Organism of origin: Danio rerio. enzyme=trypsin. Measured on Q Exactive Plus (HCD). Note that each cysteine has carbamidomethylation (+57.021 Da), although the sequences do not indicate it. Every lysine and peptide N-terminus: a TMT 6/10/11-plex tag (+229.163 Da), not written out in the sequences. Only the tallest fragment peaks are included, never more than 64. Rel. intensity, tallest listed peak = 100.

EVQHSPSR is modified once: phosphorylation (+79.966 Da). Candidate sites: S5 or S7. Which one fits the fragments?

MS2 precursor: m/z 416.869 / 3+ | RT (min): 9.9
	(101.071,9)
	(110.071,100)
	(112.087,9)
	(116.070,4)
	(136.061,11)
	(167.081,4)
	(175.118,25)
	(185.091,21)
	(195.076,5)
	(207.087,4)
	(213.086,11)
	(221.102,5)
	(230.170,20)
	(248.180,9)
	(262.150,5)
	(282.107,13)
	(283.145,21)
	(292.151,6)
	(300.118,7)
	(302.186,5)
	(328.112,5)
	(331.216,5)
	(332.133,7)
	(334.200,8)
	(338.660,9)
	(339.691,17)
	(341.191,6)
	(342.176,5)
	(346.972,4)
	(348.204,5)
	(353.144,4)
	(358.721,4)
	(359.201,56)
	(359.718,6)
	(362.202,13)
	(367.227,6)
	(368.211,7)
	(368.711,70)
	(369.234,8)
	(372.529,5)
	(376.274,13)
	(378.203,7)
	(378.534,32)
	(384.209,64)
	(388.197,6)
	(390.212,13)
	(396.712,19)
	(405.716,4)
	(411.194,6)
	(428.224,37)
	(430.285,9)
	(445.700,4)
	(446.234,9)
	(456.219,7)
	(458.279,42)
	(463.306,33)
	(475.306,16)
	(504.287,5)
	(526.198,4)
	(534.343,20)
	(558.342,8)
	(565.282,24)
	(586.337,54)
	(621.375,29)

The site that agrees with y2 at 262.150 and y3 at 359.201 is S5 and not S7. It sits on S5: EVQHS(ph)PSR.

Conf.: very strong, 99%
Ions assigned: [(101.071, "Imm-Q"), (110.071, "Imm-H"), (112.087, "Imm-R-NH3"), (167.081, "int PS-H2O"), (175.118, "y1"), (185.091, "int PS"), (230.170, "cleaved tag"), (262.150, "y2"), (283.145, "y5-H3PO4^2"), (331.216, "a1"), (332.133, "y5^2"), (341.191, "y3-H2O"), (342.176, "y3-NH3"), (359.201, "y3"), (362.202, "b4^2"), (384.209, "prec-H3PO4^3"), (396.712, "b5-H3PO4^2"), (411.194, "prec-NH3^3"), (428.224, "y4-H3PO4"), (430.285, "a2"), (445.700, "b5^2"), (458.279, "b2"), (526.198, "y4"), (558.342, "a3"), (565.282, "y5-H3PO4"), (586.337, "b3")]